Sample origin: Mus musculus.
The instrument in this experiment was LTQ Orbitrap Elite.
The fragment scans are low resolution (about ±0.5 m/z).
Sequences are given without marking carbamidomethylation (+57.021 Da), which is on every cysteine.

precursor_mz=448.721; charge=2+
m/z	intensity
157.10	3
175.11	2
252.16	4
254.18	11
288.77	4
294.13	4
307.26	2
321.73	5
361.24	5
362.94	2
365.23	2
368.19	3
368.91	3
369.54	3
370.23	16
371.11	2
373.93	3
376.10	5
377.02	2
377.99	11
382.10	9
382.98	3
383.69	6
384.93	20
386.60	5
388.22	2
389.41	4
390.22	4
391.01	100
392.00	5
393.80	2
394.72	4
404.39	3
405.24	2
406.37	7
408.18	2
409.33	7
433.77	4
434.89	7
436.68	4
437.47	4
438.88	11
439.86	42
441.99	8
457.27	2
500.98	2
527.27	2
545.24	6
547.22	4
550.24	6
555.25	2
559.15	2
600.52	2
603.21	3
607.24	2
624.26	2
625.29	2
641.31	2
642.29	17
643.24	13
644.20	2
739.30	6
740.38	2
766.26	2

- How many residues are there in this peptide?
  7 residues long.

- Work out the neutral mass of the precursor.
  A neutral mass of 895.427 Da follows from (m/z − 1.00728) × 2.

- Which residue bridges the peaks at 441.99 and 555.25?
  Delta = 113.26; match: leucine or isoleucine (L/I) (residue mass 113.08).

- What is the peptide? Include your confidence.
  RPTSLS(ph)R
Certainty: highly likely, 90%

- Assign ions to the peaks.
  254.18 is b2 +RP, 441.99 is b4 +TS, 555.25 is b5 +L, 157.10 is y1-H2O, 545.24 is y5-H3PO4, 642.29 is y6-H3PO4, 624.26 is b6-H3PO4, 439.86 is prec-H2O²⁺

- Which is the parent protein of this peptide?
  Rho GTPase-activating protein 45 (Arhgap45, Q3TBD2), residues 63 to 69 (shared; other genes: 1).